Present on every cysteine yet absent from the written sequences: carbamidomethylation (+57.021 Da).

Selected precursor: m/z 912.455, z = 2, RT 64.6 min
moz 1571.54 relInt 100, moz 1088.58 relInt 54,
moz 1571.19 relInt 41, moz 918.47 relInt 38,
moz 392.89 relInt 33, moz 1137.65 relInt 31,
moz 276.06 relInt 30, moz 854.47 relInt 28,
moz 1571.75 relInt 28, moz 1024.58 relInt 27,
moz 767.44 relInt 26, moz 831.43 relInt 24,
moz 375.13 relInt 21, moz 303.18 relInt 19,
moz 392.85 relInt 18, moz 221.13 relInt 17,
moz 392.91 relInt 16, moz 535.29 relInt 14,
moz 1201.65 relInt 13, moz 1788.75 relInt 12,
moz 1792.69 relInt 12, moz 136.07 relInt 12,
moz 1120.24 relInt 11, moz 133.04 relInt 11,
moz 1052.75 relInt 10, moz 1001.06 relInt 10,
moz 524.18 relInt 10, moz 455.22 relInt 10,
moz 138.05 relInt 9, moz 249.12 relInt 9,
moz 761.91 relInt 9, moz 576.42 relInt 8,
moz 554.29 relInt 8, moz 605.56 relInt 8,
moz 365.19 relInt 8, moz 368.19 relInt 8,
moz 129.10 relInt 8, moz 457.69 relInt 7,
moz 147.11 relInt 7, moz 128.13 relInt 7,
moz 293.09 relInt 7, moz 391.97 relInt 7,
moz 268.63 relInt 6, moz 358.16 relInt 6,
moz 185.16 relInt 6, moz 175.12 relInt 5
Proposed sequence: TFCDVLGLSPAQAVAM[+15.9949]K
Match confidence: 0.99
Modifications: oxidation on M16; Elemental formula: C79H130N20O25S2; Explained intensity: 40%; Cleavages seen: 9 of 16; Organism: Schistosoma mansoni; Precursor neutral mass: 1822.895 Da; Residues the ladder does not order: T1-F2, C3-D4, G7-L8, P10-Q12, A13-V14, A15-M16
Fragment assignments: 147.11: y1, 365.19: y3, 535.29: y5, 831.43: y8, 918.47: y9, 1088.58: y11, 1201.65: y12, 249.12: b2, 524.18: b4, 129.10: y1-H2O, 767.44: y8-CH4SO, 854.47: y9-CH4SO, 1024.58: y11-CH4SO, 221.13: a2, 368.19: int PAQA, 375.13: int CDV, 133.04: imm C(cam)

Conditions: Derived from Schistosoma mansoni. Reanalysis of shotgun proteomics data from dissected esophageal fragments of adult Schistosoma mansoni worms, aimed at characterising esophageal gland proteins (such as MEG proteins) as potential vaccine antigens. The original design compared esophageal fragments with the posterior male body as a reference proteome. Conditions of this sample: material: esophageal fragment of adult worm; time: adult, 45 days after mouse infection. Protease used: trypsin. Measurements were performed with Q Exactive HF as the instrument.